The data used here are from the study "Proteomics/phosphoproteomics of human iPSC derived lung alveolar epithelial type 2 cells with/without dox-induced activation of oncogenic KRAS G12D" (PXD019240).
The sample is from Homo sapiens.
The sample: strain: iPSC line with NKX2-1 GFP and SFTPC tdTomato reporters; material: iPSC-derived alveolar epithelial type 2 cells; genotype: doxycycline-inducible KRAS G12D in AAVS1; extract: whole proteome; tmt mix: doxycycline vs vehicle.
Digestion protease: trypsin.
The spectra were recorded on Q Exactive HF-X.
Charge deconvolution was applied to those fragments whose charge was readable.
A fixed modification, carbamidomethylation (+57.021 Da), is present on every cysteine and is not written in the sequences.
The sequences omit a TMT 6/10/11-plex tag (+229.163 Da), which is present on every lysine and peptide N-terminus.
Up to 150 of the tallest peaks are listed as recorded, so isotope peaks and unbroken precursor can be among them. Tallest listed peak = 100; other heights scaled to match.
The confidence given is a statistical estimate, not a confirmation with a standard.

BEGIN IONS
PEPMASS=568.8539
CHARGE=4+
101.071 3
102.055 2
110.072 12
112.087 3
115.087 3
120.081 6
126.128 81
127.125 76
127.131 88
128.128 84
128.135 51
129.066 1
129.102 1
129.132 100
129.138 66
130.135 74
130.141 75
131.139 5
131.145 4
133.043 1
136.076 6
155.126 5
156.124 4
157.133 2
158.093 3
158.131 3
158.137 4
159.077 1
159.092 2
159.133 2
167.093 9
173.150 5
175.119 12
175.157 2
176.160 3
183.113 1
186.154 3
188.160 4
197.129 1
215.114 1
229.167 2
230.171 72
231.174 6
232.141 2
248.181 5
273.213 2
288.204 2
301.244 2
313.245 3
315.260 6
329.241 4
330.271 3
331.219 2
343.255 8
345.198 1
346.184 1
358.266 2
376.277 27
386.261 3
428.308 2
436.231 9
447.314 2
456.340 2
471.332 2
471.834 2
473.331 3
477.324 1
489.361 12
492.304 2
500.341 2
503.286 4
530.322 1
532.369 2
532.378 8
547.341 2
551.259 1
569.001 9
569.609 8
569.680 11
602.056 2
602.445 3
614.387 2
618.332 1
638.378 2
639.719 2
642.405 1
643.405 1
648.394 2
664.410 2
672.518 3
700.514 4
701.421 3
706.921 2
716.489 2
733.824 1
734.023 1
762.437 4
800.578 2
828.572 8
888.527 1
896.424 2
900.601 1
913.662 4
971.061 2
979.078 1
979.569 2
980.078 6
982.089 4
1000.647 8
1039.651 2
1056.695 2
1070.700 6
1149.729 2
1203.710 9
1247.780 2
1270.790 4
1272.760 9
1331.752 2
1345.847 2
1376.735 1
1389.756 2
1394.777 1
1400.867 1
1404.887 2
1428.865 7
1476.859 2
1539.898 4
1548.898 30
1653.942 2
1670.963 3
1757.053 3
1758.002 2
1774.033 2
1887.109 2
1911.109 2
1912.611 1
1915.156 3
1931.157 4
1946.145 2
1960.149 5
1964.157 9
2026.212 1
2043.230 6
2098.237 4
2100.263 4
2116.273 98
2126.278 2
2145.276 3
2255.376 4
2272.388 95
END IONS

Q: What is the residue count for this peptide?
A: Residues: 13.

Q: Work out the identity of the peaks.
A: 376.277 [y1 +K], 489.361 [y2 +L], 602.445 [y3 +L], 716.489 [y4 +N], 1000.647 [y6 +RQ], 1331.752 [y9 +ESD], 343.255 [b1 +I], 700.514 [b2 +K], 828.572 [b3 +Q], 471.332 [b4²⁺ +I], 1070.700 [b5 +E], 1272.760 [b7 +SD], 1428.865 [b8 +R], 1670.963 [b10 +QN], 358.266 [y1-H2O], 1539.898 [b9-NH3], 1653.942 [b10-NH3], 315.260 [a1], 672.518 [a2], 800.578 [a3], 1400.867 [a8], 2272.388 [parent], 101.071 [imm. Q], 102.055 [imm. E], 112.087 [imm. R-NH3], 230.171 [whole tag], 126.128 [reporter ion], 127.125 [reporter ion], 127.131 [reporter ion], 128.128 [reporter ion], 128.135 [reporter ion], 129.132 [reporter ion], 129.138 [reporter ion], 130.135 [reporter ion], 130.141 [reporter ion], 131.139 [reporter ion], 131.145 [reporter ion], 231.174 [whole tag isotope], 471.834 [b4²⁺ isotope]

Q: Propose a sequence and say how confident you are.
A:
1) IKQIESDRQNLLK (prob. 99%)

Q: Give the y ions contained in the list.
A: y1, y2, y3, y4, y6 and y9.